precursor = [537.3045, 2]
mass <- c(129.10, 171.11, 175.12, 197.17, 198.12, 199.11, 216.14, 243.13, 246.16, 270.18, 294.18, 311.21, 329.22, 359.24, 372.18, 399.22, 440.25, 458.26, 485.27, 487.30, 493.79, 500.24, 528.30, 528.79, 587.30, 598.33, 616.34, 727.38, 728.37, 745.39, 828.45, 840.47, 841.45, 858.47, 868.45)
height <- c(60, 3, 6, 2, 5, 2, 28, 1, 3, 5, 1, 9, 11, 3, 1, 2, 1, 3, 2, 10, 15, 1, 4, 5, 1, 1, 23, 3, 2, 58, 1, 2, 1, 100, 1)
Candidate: SKLEEQIAR
Confidence in the match: firm, 99%
Modified residues: none
Monoisotopic mass: 1072.5877 Da
Mass error: +6.3 ppm
Matched intensity: 80%
Bonds covered: 8 of 8
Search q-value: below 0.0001
Protein's organism: Nitratidesulfovibrio vulgaris
Matched peaks:
y1	175.12
y2	246.16
y3	359.24
y4	487.30
y5	616.34
y6	745.39
y7	858.47
y8^2	493.79
b2	216.14
b3	329.22
b4	458.26
b5	587.30
b7	828.45
y5-H2O	598.33
y6-H2O	727.38
y7-H2O	840.47
y7-NH3	841.45
b2-H2O	198.12
b2-NH3	199.11
b3-H2O	311.21
b4-H2O	440.25
parent-H2O^2	528.30
parent-NH3^2	528.79
int LE	243.13
int LEE	372.18
int LEEQ	500.24

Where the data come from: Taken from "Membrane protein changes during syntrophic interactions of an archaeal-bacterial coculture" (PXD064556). The study's record names Nitratidesulfovibrio vulgaris str. Hildenborough and Methanococcus maripaludis S2. Sample conditions: material: whole cells; medium: CCMA medium, anaerobic, 37 °C; time: stationary phase. Peptides were produced with trypsin as the protease. MS/MS on Orbitrap Exploris 480, fragmentation by HCD.